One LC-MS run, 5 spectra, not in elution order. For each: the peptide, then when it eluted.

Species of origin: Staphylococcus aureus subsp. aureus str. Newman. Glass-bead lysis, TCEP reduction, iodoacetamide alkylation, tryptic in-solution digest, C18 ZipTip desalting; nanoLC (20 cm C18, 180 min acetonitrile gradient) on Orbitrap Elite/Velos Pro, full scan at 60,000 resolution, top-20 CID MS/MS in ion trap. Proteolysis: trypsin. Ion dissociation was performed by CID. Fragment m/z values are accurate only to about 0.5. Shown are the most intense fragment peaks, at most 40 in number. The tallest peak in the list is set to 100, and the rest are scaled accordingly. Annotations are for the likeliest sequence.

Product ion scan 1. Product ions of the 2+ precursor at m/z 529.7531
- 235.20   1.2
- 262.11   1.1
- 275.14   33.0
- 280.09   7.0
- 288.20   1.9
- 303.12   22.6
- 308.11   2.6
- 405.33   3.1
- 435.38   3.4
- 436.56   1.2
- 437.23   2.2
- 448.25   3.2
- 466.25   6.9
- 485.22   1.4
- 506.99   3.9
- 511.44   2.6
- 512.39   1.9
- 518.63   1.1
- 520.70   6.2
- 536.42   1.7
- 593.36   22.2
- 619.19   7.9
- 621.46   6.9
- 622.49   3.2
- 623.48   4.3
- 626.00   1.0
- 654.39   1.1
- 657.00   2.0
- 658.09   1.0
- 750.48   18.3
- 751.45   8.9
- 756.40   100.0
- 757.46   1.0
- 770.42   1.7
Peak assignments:
  405.33 y3
  593.36 y5
  756.40 y6
  435.38 y7²⁺
  303.12 b2
  466.25 b3
  448.25 b3-H2O
  275.14 a2
  757.46 y6 iso1
Rank 1: [Delta:H(2)C(2)]-YLYGMTER
Confidence: 85%
Recorded at 106.5 min

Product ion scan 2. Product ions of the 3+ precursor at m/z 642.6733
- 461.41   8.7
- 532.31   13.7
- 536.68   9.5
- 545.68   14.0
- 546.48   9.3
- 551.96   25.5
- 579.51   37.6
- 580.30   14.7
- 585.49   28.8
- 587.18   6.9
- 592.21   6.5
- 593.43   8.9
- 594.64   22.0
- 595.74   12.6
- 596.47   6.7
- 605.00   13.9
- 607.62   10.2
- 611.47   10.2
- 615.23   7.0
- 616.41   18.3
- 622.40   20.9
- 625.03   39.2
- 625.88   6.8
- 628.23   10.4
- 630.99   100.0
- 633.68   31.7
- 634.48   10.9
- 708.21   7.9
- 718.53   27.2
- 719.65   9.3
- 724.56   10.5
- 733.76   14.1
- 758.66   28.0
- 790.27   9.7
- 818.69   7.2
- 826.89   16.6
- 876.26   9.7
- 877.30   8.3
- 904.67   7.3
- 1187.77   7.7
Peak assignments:
  461.41 y4
  532.31 y5
  718.53 y6
  904.67 y8
  1187.77 y11
  594.64 y11²⁺
  708.21 y13²⁺
  758.66 y14²⁺
  826.89 y15²⁺
  551.96 y15³⁺
  611.47 b6
  605.00 b12²⁺
  733.76 b14²⁺
  790.27 b15²⁺
  593.43 b6-H2O
  724.56 b14-H2O²⁺
  585.49 y11-H2O²⁺ or y16³⁺
  719.65 y6 iso1
Rank 1: ATTHTVKPGESVWAISNK
Confidence: 99%
Recorded at 48.6 min

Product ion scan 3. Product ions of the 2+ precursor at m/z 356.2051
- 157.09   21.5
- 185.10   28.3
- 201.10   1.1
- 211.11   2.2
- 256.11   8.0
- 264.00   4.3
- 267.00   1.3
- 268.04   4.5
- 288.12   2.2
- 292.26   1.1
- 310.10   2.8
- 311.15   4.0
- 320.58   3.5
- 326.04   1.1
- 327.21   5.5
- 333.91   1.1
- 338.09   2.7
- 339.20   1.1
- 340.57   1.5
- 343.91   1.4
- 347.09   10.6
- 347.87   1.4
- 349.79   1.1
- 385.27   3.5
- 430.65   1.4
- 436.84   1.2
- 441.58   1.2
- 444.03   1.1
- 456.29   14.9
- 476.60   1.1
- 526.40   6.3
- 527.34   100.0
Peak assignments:
  327.21 y3
  527.34 y5
  385.27 b4
  310.10 y3-NH3
  157.09 a2
  185.10 y1 or b2
  456.29 y4 or b5
  347.09 p-H2O²⁺
Rank 1: ALAEAAR[Label:13C(6)15N(4)]
Confidence: 99%
Recorded at 19.3 min

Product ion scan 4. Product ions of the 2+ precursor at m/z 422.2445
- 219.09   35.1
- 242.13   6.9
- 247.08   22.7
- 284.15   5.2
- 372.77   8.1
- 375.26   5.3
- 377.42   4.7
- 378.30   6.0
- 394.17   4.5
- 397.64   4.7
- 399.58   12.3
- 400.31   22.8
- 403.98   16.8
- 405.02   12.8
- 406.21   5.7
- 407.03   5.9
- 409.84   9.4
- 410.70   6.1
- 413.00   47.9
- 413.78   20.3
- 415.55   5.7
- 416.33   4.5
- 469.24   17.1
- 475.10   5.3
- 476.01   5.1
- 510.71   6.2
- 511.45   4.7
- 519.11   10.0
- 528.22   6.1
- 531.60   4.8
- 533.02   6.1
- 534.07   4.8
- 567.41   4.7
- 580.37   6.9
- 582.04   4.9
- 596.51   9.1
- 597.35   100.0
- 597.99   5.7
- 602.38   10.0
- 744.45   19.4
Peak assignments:
  242.13 y2
  469.24 y4
  597.35 y5
  744.45 y6
  372.77 y6²⁺
  247.08 b2
  375.26 b3
  602.38 b5
  580.37 y5-NH3
  219.09 a2
  413.00 p-H2O²⁺
Rank 1: VFQNISK[Label:13C(6)15N(2)]
Confidence: 95%
Recorded at 32.3 min

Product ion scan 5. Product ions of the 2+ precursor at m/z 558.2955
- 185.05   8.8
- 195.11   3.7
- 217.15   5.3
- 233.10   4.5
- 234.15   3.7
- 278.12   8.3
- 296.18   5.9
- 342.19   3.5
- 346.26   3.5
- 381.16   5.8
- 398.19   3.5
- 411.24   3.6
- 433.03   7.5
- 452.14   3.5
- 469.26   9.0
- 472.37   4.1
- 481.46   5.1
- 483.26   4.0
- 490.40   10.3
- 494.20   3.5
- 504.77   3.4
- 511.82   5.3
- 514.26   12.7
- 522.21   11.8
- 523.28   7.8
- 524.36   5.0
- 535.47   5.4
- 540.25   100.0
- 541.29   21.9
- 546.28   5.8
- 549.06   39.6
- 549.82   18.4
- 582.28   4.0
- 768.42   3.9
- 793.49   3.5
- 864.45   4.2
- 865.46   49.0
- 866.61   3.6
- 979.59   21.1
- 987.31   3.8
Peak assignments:
  483.26 y4
  582.28 y5
  768.42 y7
  865.46 y8
  979.59 y9
  490.40 y9²⁺
  793.49 b7
  233.10 b2-H2O
  549.06 p-H2O²⁺
  866.61 y8 iso1
Rank 1: K[Label:13C(6)15N(2)]NPGEVC[Carbamidomethyl]PAK[Label:13C(6)15N(2)]
Confidence: 99%
Recorded at 16.7 min